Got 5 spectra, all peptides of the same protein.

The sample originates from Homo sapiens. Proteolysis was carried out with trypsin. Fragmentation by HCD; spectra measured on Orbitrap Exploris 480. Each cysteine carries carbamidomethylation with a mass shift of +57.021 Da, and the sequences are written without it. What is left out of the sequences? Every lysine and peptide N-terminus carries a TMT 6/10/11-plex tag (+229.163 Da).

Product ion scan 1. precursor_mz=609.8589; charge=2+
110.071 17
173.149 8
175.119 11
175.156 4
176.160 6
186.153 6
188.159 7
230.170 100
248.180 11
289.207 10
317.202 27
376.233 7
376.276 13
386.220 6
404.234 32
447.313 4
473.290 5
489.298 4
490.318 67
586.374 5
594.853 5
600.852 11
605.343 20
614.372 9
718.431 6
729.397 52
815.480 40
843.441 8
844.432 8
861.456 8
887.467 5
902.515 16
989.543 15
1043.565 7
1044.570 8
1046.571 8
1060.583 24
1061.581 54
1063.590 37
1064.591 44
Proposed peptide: SSPLDNK [confident]
Annotation:
230.170 → intact tag
490.318 → y2
729.397 → b5
815.480 → y5
404.234 → b2
317.202 → b1
605.343 → y3
902.515 → y6
376.276 → y1
600.852 → p-H2O^2+
289.207 → a1
614.372 → b4
843.441 → b6
386.220 → b2-H2O
718.431 → y4
473.290 → a3
586.374 → a4

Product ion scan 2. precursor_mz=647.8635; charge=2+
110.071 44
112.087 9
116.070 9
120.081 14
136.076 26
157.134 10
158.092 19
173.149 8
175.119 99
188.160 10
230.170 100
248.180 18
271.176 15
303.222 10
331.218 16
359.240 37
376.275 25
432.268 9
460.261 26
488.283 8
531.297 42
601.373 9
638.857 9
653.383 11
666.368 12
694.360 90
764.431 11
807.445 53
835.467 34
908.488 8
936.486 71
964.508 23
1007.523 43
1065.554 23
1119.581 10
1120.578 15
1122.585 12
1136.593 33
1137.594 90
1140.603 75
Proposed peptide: TEAYLEAIR [confident]
Annotation:
230.170 → intact tag
175.119 → y1
694.360 → b4
936.486 → b6
807.445 → b5
1007.523 → b7
531.297 → b3
359.240 → y3
835.467 → y7
136.076 → imm Y
460.261 → b2
964.508 → y8
158.092 → y1-NH3
331.218 → b1
271.176 → y2-NH3
666.368 → a4
764.431 → y6
303.222 → a1
638.857 → p-H2O^2+
112.087 → imm R-NH3
432.268 → a2
488.283 → y4
908.488 → a6

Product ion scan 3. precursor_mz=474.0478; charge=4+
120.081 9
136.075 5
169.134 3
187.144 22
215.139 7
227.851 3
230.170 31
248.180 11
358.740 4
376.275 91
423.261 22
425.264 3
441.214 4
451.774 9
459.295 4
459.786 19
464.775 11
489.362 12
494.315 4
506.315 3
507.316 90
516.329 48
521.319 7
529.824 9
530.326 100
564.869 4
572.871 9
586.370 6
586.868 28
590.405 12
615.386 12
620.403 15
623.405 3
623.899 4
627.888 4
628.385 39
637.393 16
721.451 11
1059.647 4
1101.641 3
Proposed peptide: EKETLITIMK [confident]
Annotation:
530.326 → b5^2+
376.275 → y1
507.316 → y2
516.329 → y7-NH3^2+
628.385 → b7-H2O^2+
230.170 → intact tag
586.868 → b6^2+
423.261 → b3^2+
187.144 → TL-CO internal
637.393 → b7^2+
620.403 → y3
721.451 → y4
464.775 → b4-H2O^2+
521.319 → b5-H2O^2+
215.139 → TL internal
1059.647 → b5
358.740 → b2^2+

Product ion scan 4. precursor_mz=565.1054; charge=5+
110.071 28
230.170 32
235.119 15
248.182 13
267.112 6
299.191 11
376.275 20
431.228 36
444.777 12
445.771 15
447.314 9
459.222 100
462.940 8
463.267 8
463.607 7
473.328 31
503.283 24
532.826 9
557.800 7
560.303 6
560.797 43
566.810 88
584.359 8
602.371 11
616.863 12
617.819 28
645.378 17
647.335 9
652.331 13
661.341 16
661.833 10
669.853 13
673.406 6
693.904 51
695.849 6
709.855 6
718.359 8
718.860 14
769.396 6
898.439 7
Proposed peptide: DSTKDDNSNPGGKTDEPK [confident]
Annotation:
693.904 → y9^2+
560.797 → b6^2+
230.170 → intact tag
473.328 → y2
617.819 → b7^2+
503.283 → b5^2+
376.275 → y1
645.378 → y8^2+
661.341 → b8^2+
445.771 → b4^2+
718.860 → b9^2+ 13C
652.331 → b8-H2O^2+
616.863 → y7^2+
602.371 → y3
718.359 → b9^2+
584.359 → y3-H2O
462.940 → y9^3+

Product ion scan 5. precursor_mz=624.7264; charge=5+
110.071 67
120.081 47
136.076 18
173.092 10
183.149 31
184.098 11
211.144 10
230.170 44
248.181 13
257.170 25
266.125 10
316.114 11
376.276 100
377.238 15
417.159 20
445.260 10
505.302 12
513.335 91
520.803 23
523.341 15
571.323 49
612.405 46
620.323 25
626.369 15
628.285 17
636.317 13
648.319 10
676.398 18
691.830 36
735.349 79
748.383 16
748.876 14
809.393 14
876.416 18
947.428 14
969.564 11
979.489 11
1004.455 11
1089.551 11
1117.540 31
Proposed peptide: FQDDPDGLHQLDGTPLTAEDIVHK [confident]
Annotation:
376.276 → y1
513.335 → y2
735.349 → b4
110.071 → imm H
571.323 → y8^2+
120.081 → imm F
612.405 → y3
230.170 → intact tag
691.830 → b10^2+
1117.540 → b8
183.149 → PL-CO internal
257.170 → y2^2+
620.323 → b3
520.803 → y7^2+
417.159 → TAED internal
676.398 → y10^2+
876.416 → b14-NH3^2+
748.383 → b11^2+
377.238 → b1
947.428 → b6
505.302 → b2
1004.455 → b7
969.564 → y6
316.114 → AED internal
173.092 → TA internal
211.144 → PL internal
266.125 → HQ internal

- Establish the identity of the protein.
  Secretogranin-3 (SCG3, Q8WXD2).

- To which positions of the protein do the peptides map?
  SSPLDNK (96-102), FQDDPDGLHQLDGTPLTAEDIVHK (131-154), EKETLITIMK (295-304), DSTKDDNSNPGGKTDEPK (385-402), TEAYLEAIR (405-413).

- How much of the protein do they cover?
  Coverage 15% (68/468 residues).